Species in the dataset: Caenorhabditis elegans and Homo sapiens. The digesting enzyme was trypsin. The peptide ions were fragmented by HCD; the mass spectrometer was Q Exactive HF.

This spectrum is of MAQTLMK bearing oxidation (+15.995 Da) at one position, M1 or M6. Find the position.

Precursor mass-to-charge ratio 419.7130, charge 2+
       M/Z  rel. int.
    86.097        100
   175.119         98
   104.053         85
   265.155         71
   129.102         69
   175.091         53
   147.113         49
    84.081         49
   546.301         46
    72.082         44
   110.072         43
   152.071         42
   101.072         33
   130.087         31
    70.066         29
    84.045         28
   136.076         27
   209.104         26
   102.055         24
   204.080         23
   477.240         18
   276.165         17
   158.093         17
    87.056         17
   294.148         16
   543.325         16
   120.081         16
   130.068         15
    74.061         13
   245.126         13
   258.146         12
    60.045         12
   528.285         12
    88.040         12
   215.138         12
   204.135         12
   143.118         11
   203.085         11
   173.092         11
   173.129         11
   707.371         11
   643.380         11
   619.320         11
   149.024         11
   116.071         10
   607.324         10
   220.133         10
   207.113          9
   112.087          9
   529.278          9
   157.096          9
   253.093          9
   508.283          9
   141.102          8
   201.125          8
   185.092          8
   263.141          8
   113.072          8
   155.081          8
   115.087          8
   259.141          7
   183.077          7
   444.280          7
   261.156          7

ion(s): b(2) at 203.085, y(2) at 294.148 and y(6) at 707.371 | fits: M6 | does not fit: M1. The site is M6, and the peptide is written MAQTLM[Oxidation]K.

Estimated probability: 0.85
Next best: MAQTIM[Oxidation]K, 0.10
What each peak is (top candidate): T immonium = 74.061, Q-NH3 immonium = 84.045, K-NH3 immonium = 84.081, L/I immonium = 86.097, Q immonium = 101.072, M immonium = 104.053, y(1)-H2O = 129.102, y(1)-NH3 = 130.087, y(1) = 147.113, a(2) = 175.091, b(2) = 203.085, y(2) = 294.148, y(4)-CH4SO = 444.280, y(4) = 508.283, y(5)-NH3 = 619.320, y(6)-CH4SO = 643.380, y(6) = 707.371